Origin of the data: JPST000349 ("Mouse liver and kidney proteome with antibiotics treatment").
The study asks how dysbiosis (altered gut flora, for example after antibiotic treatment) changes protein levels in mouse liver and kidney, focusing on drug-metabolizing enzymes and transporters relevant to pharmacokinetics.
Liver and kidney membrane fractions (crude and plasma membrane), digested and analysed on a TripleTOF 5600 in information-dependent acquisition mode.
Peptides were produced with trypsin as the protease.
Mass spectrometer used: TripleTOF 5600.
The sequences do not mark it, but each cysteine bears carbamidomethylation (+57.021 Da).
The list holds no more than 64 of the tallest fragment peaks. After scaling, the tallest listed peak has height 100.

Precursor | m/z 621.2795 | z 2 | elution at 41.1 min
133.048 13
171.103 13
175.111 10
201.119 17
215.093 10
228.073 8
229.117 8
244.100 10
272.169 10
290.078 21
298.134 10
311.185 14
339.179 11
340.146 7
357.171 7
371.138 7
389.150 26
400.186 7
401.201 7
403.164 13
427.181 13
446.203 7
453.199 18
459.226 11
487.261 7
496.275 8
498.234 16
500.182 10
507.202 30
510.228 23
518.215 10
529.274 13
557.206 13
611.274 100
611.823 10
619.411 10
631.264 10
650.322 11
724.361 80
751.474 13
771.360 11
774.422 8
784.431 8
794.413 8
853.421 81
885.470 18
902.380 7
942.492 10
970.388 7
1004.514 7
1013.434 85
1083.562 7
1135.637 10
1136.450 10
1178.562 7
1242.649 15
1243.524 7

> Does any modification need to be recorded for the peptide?
No modifications to list.

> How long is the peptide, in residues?
A total of 10 residues.

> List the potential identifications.
1. DLCEITGYDR | 99%

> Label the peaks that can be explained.
| m/z | ion |
|---|---|
| 510.228 | y4 |
| 611.274 | y5 |
| 724.361 | y6 |
| 853.421 | y7 |
| 1013.434 | y8 |
| 229.117 | b2 |
| 389.150 | b3 |
| 631.264 | b5 |
| 371.138 | b3-18 |
| 500.182 | b4-18 |
| 290.078 | internal CE |
| 401.201 | internal EITG |
| 403.164 | internal LCE |

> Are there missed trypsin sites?
Zero missed sites.